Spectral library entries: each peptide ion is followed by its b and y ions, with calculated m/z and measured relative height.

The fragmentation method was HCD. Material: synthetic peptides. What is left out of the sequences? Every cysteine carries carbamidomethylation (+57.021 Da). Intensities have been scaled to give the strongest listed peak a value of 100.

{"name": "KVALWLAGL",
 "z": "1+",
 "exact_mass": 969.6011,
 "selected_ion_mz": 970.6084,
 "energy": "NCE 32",
 "Mz": [189.123, 260.160, 299.208, 373.245, 412.292, 559.324, 598.371, 711.455, 782.492, 839.514],
 "intensity": [6.1, 14.4, 24.5, 12.5, 65.0, 18.0, 76.6, 100.0, 85.0, 25.0],
 "assignment": ["y2+", "y3+", "b3+", "y4+", "b4+", "y5+", "b5+", "b6+", "b7+", "b8+"]}

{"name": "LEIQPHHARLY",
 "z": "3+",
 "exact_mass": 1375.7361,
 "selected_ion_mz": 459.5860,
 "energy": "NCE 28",
 "Mz": [182.081, 243.134, 295.165, 330.185, 356.218, 398.714, 447.241, 451.266, 511.270, 522.303, 541.796, 567.812, 632.333, 659.362, 796.421, 893.474, 1021.533],
 "intensity": [6.3, 40.4, 1.2, 6.6, 1.6, 18.5, 100.0, 2.7, 10.4, 11.8, 2.9, 90.9, 87.3, 26.0, 7.4, 74.7, 2.0],
 "assignment": ["y1+", "b2+", "y2+", "y5++", "b3+", "y6++", "y7++", "y3+", "y8++", "y4+", "b9++", "y9++", "y10++", "y5+", "y6+", "y7+", "y8+"]}

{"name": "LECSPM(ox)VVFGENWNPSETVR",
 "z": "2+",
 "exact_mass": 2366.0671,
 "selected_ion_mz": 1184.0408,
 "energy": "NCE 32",
 "Mz": [175.119, 243.134, 274.187, 375.235, 403.165, 490.197, 504.278, 591.310, 688.362, 734.285, 802.405, 833.353, 932.422, 939.446, 988.485, 1079.490, 1102.528, 1231.570, 1288.592, 1435.660, 1534.729, 1633.797, 1877.885],
 "intensity": [13.2, 14.8, 4.6, 20.5, 8.9, 4.7, 4.9, 7.5, 78.2, 5.0, 29.0, 7.9, 8.2, 10.4, 23.5, 3.9, 32.0, 11.2, 70.5, 100.0, 51.7, 9.6, 4.6],
 "assignment": ["y1+", "b2+", "y2+", "y3+", "b3+", "b4+", "y4+", "y5+", "y6+", "b6+", "y7+", "b7+", "b8+", "y16++", "y8+", "b9+", "y9+", "y10+", "y11+", "y12+", "y13+", "y14+", "y16+"]}

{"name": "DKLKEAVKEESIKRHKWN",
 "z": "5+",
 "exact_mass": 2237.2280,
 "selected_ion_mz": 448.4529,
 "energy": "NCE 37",
 "Mz": [133.061, 244.129, 307.679, 319.140, 343.198, 357.213, 392.732, 434.749, 447.235, 485.308, 485.600, 491.291, 534.807, 542.302, 599.328, 663.849, 685.388, 727.897, 740.395, 868.490],
 "intensity": [100.0, 73.4, 12.6, 20.4, 14.4, 59.0, 13.1, 23.3, 10.4, 19.6, 32.1, 22.6, 46.1, 15.1, 28.5, 50.9, 25.9, 52.7, 13.5, 16.4],
 "assignment": ["y1+", "b2+", "b5++", "y2+", "b6++", "b3+", "b7++", "y6++", "y3+", "b4+", "y11+++", "y7++", "y8++", "y13+++", "y9++", "y10++", "b6+", "y11++", "y5+", "y6+"]}

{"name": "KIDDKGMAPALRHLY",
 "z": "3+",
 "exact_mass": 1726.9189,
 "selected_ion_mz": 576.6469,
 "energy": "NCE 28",
 "Mz": [182.081, 242.186, 295.165, 357.213, 430.221, 435.253, 470.772, 472.240, 478.747, 514.266, 588.325, 628.850, 648.858, 686.364, 701.409, 717.388, 743.877, 772.446, 773.930, 800.419, 859.434, 869.499, 940.536, 1128.598],
 "intensity": [100.0, 9.8, 17.5, 7.6, 10.1, 65.3, 14.2, 8.6, 3.3, 3.5, 8.9, 14.5, 6.0, 11.9, 10.3, 36.7, 45.8, 15.9, 23.3, 40.6, 19.0, 53.6, 10.7, 6.0],
 "assignment": ["y1+", "b2+", "y2+", "b3+", "b8++", "y7++", "y8++", "b4+", "b9++", "b10++", "y4+", "y11++", "b12++", "y12++", "y5+", "b13++", "y13++", "y6+", "b14++", "y14++", "b8+", "y7+", "y8+", "y10+"]}

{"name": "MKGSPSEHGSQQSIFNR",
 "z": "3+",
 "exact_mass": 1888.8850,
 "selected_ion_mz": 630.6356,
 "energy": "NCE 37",
 "Mz": [175.119, 260.143, 289.162, 317.164, 404.196, 436.230, 549.314, 587.292, 636.346, 651.813, 695.329, 717.324, 743.855, 764.405, 787.371, 815.882, 879.930, 892.464, 979.496, 1036.517, 1173.576, 1302.619, 1389.651, 1486.703],
 "intensity": [35.8, 10.3, 12.2, 4.8, 2.1, 30.8, 15.4, 52.4, 40.2, 5.1, 8.9, 3.6, 45.4, 30.7, 7.9, 23.3, 11.0, 16.6, 29.4, 100.0, 35.0, 5.0, 8.6, 2.9],
 "assignment": ["y1+", "b2+", "y2+", "b3+", "b4+", "y3+", "y4+", "y10++", "y5+", "y11++", "y12++", "b7+", "y13++", "y6+", "y14++", "y15++", "y16++", "y7+", "y8+", "y9+", "y10+", "y11+", "y12+", "y13+"]}

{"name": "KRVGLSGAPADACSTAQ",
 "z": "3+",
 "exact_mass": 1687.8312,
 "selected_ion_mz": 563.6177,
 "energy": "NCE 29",
 "Mz": [147.076, 218.114, 285.203, 385.238, 433.764, 469.283, 526.796, 562.315, 642.330, 685.846, 736.370, 769.468, 771.888, 780.875],
 "intensity": [100.0, 13.5, 3.3, 4.4, 3.9, 3.9, 21.8, 32.7, 18.2, 11.0, 20.4, 8.6, 49.2, 19.2],
 "assignment": ["y1+", "y2+", "b2+", "b8++", "b9++", "b10++", "b11++", "b12++", "b13++", "b14++", "b15++", "b8+", "b16++", "y16++"]}

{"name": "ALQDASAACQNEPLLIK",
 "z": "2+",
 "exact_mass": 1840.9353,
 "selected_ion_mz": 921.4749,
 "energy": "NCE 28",
 "Mz": [147.113, 260.197, 313.187, 428.214, 499.251, 583.418, 728.357, 829.414, 954.562, 1114.593, 1185.630, 1256.667, 1343.699, 1529.763],
 "intensity": [34.7, 29.5, 20.1, 15.8, 16.0, 74.6, 17.0, 27.3, 25.6, 55.9, 100.0, 63.6, 92.7, 36.2],
 "assignment": ["y1+", "y2+", "b3+", "b4+", "b5+", "y5+", "b8+", "y15++", "y8+", "y9+", "y10+", "y11+", "y12+", "y14+"]}

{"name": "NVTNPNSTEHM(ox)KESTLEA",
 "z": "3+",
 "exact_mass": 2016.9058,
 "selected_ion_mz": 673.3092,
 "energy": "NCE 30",
 "Mz": [214.119, 219.098, 315.166, 332.182, 429.209, 621.264, 646.295, 689.811, 746.833, 795.359, 843.873, 852.381, 902.905, 924.434, 957.427, 1061.493, 1291.583, 1378.615],
 "intensity": [72.8, 8.4, 19.0, 6.2, 1.8, 2.2, 2.8, 4.4, 4.6, 100.0, 4.5, 22.4, 86.4, 4.5, 14.9, 7.5, 2.9, 3.6],
 "assignment": ["b2+", "y2+", "b3+", "y3+", "b4+", "b11++", "y11++", "y12++", "y13++", "y14++", "b15++", "y15++", "y16++", "y8+", "b9+", "y9+", "y11+", "y12+"]}

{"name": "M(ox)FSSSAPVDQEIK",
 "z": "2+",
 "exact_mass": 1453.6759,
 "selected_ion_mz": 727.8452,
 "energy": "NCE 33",
 "Mz": [147.113, 260.197, 295.111, 382.143, 389.239, 414.727, 469.175, 517.298, 556.207, 627.244, 632.325, 731.393, 823.365, 828.446, 899.483, 986.515, 1073.547, 1160.579, 1307.648],
 "intensity": [12.6, 12.2, 96.3, 29.2, 6.8, 8.8, 2.6, 25.9, 1.6, 2.6, 22.5, 4.3, 1.3, 100.0, 25.3, 25.4, 35.4, 45.8, 5.5],
 "assignment": ["y1+", "y2+", "b2+", "b3+", "y3+", "y7++", "b4+", "y4+", "b5+", "b6+", "y5+", "y6+", "b8+", "y7+", "y8+", "y9+", "y10+", "y11+", "y12+"]}

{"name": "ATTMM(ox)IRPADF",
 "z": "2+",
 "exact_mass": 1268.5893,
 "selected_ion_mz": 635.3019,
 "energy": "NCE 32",
 "Mz": [166.086, 173.092, 281.113, 433.215, 449.203, 498.736, 605.304, 718.388, 821.401, 865.424, 989.491, 996.464, 1097.512],
 "intensity": [24.0, 26.4, 15.7, 7.7, 44.3, 14.8, 81.7, 90.7, 21.9, 100.0, 9.6, 54.1, 61.0],
 "assignment": ["y1+", "b2+", "y2+", "y7++", "y4+", "y8++", "y5+", "y6+", "b7+", "y7+", "b9+", "y8+", "y9+"]}

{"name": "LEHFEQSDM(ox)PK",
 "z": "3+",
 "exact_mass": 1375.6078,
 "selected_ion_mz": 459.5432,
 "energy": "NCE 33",
 "Mz": [147.113, 243.134, 244.166, 264.134, 328.656, 380.193, 391.201, 392.685, 506.228, 527.261, 567.748, 593.260, 615.758, 632.269, 656.304, 721.319, 784.362, 850.361, 997.430],
 "intensity": [28.0, 5.5, 100.0, 3.3, 15.6, 67.3, 26.4, 5.3, 32.8, 24.8, 9.7, 82.2, 5.2, 8.5, 33.6, 13.0, 6.5, 6.8, 10.1],
 "assignment": ["y1+", "b2+", "y2+", "b4++", "b5++", "b3+", "y3+", "b6++", "y4+", "b4+", "y9++", "y5+", "b10++", "y10++", "b5+", "y6+", "b6+", "y7+", "y8+"]}

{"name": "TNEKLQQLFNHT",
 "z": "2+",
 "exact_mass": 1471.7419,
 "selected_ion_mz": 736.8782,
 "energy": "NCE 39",
 "Mz": [120.066, 216.098, 257.124, 345.140, 371.167, 380.193, 421.722, 473.235, 518.236, 586.320, 631.320, 714.378, 759.378, 842.437, 887.437, 955.521, 1000.521],
 "intensity": [32.9, 100.0, 87.8, 35.4, 27.3, 2.6, 2.9, 9.5, 17.3, 29.6, 14.1, 6.8, 5.4, 6.2, 5.0, 3.4, 9.9],
 "assignment": ["y1+", "b2+", "y2+", "b3+", "y3+", "y6++", "b7++", "b4+", "y4+", "b5+", "y5+", "b6+", "y6+", "b7+", "y7+", "b8+", "y8+"]}